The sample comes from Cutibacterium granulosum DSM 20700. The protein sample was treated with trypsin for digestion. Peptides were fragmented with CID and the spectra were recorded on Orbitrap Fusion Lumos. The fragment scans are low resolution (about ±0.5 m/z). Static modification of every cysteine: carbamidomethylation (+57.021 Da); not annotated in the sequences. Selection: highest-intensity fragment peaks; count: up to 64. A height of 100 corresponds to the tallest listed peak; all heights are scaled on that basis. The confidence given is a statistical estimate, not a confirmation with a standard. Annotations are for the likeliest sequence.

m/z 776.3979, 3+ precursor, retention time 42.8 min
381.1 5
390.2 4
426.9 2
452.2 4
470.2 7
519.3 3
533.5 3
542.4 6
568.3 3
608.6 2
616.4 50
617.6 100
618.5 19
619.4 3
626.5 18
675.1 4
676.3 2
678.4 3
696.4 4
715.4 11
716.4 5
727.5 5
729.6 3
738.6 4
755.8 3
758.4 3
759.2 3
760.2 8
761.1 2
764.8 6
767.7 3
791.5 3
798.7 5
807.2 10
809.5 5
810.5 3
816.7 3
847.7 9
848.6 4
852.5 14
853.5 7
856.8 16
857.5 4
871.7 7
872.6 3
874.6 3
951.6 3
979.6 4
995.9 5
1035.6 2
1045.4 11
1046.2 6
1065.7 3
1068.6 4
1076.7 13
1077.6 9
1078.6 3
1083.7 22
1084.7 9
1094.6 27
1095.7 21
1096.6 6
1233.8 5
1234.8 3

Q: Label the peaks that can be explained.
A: 390.2 -> y4+, 519.3 -> y5+, 616.4 -> y6+, 715.4 -> y7+, 852.5 -> y8+, 951.6 -> y9+, 1065.7 -> y10+, 1233.8 -> y12+, 617.6 -> y12++, 675.1 -> y13++, 760.2 -> y15++, 816.7 -> y16++, 1045.4 -> y20++, 568.3 -> b5+, 696.4 -> b6+, 809.5 -> b7+, 979.6 -> b9+, 1094.6 -> b10+, 738.6 -> b14++, 807.2 -> b15++, 856.8 -> b16++, 678.4 -> b6-H2O+, 791.5 -> b7-H2O+, 1076.7 -> b10-H2O+, 847.7 -> b16-H2O++, 716.4 -> y7+ M+1, 810.5 -> b7+ M+1, 853.5 -> y8+ M+1, 1077.6 -> b10-H2O+ M+1, 1234.8 -> y12+ M+1

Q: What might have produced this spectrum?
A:
- HTVTEQLGLDPANVHVPEGSAR, probability 99%

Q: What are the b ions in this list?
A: b5, b6, b7, b9, b10, b14, b15 and b16.